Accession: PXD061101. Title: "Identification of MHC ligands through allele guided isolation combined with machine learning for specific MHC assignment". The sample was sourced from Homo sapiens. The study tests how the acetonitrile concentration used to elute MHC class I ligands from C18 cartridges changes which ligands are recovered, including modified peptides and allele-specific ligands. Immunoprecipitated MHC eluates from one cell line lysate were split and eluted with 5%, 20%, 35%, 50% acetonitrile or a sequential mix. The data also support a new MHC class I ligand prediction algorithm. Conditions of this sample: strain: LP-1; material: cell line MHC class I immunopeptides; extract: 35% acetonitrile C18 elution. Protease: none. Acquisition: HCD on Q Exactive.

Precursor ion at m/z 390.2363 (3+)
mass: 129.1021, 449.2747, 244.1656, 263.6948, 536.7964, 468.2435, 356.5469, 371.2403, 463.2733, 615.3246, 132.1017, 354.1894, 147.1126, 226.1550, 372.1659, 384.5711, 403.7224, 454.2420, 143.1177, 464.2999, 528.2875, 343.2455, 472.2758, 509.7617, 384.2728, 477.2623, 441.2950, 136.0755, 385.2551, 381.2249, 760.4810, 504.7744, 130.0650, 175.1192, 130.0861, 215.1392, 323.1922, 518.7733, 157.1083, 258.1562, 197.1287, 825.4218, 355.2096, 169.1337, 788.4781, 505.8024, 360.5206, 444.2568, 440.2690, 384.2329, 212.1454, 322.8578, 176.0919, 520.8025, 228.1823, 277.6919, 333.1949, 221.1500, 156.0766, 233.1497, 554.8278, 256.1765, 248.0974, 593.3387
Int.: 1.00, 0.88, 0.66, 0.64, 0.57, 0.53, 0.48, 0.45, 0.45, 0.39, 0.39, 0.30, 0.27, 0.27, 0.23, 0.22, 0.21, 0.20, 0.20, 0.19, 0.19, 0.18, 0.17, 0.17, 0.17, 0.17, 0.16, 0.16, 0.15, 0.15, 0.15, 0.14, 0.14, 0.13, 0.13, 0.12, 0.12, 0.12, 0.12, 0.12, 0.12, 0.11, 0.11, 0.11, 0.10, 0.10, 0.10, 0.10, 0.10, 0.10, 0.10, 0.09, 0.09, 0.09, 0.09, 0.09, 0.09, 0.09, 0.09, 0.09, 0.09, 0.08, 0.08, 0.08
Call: RVKGLSFHPK (confidence 0.99)
Chemical formula: C54H89N17O12
Mass error: -0.5 ppm
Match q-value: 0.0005
Protein match: Coatomer subunit alpha (COPA, P53621)
Precursor neutral mass: 1167.687 Da
Peak annotations: {"y1-H2O": 129.1021, "y1-NH3": 130.0861, "y1": 147.1126, "b4-H2O^2+": 212.1454, "b4^2+": 221.1500, "y2-H2O": 226.1550, "a2": 228.1823, "y2": 244.1656, "b2": 256.1765, "b5^2+": 277.6919, "int SFH": 372.1659, "y3": 381.2249, "parent-H2O^3+": 384.2329, "b3": 384.2728, "b4": 441.2950, "b8^2+": 463.2733, "y4": 528.2875, "y5": 615.3246, "a7": 760.4810, "b7": 788.4781}